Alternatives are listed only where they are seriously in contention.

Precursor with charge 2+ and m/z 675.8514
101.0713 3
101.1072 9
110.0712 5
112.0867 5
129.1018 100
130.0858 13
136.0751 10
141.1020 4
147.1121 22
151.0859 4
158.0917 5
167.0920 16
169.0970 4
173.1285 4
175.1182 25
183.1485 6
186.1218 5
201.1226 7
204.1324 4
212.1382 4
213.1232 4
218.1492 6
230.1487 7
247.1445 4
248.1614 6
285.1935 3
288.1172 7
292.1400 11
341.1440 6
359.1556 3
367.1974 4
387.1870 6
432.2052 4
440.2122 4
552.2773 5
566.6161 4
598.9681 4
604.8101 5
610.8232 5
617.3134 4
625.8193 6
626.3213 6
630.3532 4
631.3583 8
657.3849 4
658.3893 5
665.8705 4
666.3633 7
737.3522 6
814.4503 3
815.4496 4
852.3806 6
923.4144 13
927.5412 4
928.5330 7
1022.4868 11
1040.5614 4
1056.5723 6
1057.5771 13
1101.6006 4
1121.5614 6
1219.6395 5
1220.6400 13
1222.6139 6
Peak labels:
m/z 101.0713: immonium Q
m/z 101.1072: a1
m/z 129.1018: y1-18
m/z 130.0858: y1-17
m/z 136.0751: immonium Y
m/z 147.1121: y1
m/z 212.1382: b2-18
m/z 213.1232: b2-17
m/z 230.1487: b2
m/z 367.1974: y3
m/z 552.2773: y5
m/z 737.3522: y7
m/z 852.3806: y8
m/z 923.4144: y9
m/z 1022.4868: y10
m/z 1121.5614: y11
m/z 1222.6139: y12
Leading candidate: KTVVADNAGQGYK
P(correct): 0.98
Elemental formula: C58H95N17O20; Monoisotopic mass: 1349.6939 Da; Bonds covered: 9 of 12; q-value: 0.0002; Neutral mass: 1349.688 Da; Order taken from the database: N7-A8, G9-Q10, G11-Y12

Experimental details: The protease used was trypsin. Mass spectrometer: Q Exactive HF. Fragmentation method: HCD.